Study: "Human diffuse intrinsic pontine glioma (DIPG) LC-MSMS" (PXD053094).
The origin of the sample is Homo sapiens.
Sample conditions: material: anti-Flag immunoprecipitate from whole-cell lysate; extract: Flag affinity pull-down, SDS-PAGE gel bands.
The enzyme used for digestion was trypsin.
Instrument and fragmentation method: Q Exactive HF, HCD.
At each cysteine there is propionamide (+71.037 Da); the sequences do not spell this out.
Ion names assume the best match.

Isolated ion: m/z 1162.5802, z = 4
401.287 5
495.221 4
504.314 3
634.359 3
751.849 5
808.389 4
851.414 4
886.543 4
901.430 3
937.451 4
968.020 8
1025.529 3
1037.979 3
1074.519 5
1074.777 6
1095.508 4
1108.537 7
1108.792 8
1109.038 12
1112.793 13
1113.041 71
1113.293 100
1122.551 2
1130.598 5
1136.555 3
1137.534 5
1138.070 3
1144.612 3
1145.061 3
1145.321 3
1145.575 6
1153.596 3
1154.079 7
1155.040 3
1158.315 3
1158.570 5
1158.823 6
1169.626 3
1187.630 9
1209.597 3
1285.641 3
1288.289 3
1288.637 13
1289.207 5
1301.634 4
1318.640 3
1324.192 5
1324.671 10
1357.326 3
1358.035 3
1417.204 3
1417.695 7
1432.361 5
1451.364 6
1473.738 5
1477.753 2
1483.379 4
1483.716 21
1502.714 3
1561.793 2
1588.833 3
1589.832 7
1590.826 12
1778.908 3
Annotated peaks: 504.31 [y4] | 1169.63 [y9] | 1778.91 [y15] | 968.02 [y16^2] | 1025.53 [y17^2] | 1130.60 [y19^2] | 1187.63 [y20^2] | 1288.64 [y22^2] | 1324.19 [y23^2] | 1417.20 [y24^2] | 1473.74 [y25^2] | 1318.64 [y33^3] | 1483.38 [y38^3] | 1112.79 [y38^4] | 851.41 [b15^2] | 1137.53 [b20^2] | 1483.72 [b26^2] | 1589.83 [b28^2] | 1158.32 [p-NH3^4] | 495.22 [internal PGPQD] | 1158.57 [p-NH3^4 13C] | 1158.82 [p-NH3^4 13C2] | 1417.70 [y24^2 13C]
Peptide call: AKPGPQDTVERPFYDLWASDNPLDRPLVGQDEFFLEQTKK
Confidence in the match: 90%
Monoisotopic mass: 4646.3082 Da; Backbone bonds with an ion: 15 of 39; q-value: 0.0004; Organism: Homo sapiens